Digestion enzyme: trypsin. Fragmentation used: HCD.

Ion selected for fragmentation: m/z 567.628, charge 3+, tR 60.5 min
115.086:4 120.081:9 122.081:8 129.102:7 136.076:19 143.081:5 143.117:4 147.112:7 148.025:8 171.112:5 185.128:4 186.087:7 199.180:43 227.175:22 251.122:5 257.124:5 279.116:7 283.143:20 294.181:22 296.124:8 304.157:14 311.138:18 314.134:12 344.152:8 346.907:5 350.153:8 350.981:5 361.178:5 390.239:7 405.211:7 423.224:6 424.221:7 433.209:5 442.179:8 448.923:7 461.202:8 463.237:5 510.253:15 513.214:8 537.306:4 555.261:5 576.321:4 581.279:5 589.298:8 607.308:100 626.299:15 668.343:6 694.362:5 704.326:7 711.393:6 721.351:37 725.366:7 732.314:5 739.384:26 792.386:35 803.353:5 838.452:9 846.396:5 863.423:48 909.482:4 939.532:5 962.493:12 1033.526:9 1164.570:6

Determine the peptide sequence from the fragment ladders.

Taking the precursor at m/z 567.628 with its charge of 3+, we get a neutral mass of 1699.862 Da.

The y series goes from the C-terminus, and its starting value is water plus a proton (19.018):
y1 147.112: +128.094 = K
y2 294.181: +147.069 = F
y3 423.224: +129.043 = E
y4 510.253: +87.029 = S
y5 607.308: +97.055 = P
y6 721.351: +114.043 = N
y7 792.386: +71.035 = A
y8 863.423: +71.037 = A
y9 962.493: +99.070 = V
y10 1033.526: +71.033 = A
y11 1164.570: +131.044 = M
From the last y ion to the whole peptide (MH+): 536.30 = a gap of unknown composition

b series, N-terminal residue first, counted from a proton (1.007):
b2 227.175: +226.168 = tentatively L/I + L/I
b3 390.239: +163.064 = Y
b4 537.306: +147.067 = F
b5 668.343: +131.037 = M
b6 739.384: +71.041 = A
b7 838.452: +99.068 = V
b8 909.482: +71.030 = A

Combined: (226.168 Da)YFMAVAANPSEFK. These steps give only the mass of each gap.

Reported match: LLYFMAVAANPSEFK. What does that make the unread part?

226.168 = LL (calculated 226.168)
The peptide's calculated mass is 1699.864 Da.

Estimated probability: 99%
Labelled peaks: int AA-CO (115.086) | imm(F) (120.081) | y1-H2O (129.102) | imm(Y) (136.076) | int AA (143.081) | int AV-CO (143.117) | y1 (147.112) | int AV (171.112) | int AN (186.087) | a2 (199.180) | b2 (227.175) | int FM-CO (251.122) | int AAN (257.124) | int FM (279.116) | int YF-CO (283.143) | y2 (294.181) | int PSE-H2O (296.124) | y5^2 (304.157) | int YF (311.138) | int PSE (314.134) | int FMA (350.153) | y6^2 (361.178) | b3 (390.239) | y3-H2O (405.211) | y3 (423.224) | int LYF (424.221) | int YFM (442.179) | int PSEF (461.202) | y4 (510.253) | int YFMA (513.214) | b4 (537.306) | int LYFM (555.261) | y5-H2O (589.298) | y5 (607.308) | b5 (668.343) | y6-NH3 (704.326) | a6 (711.393) | y6 (721.351) | b6 (739.384) | y7 (792.386) | b7 (838.452) | y8-NH3 (846.396) | y8 (863.423) | b8 (909.482) | y9 (962.493) | y10 (1033.526) | y11 (1164.570)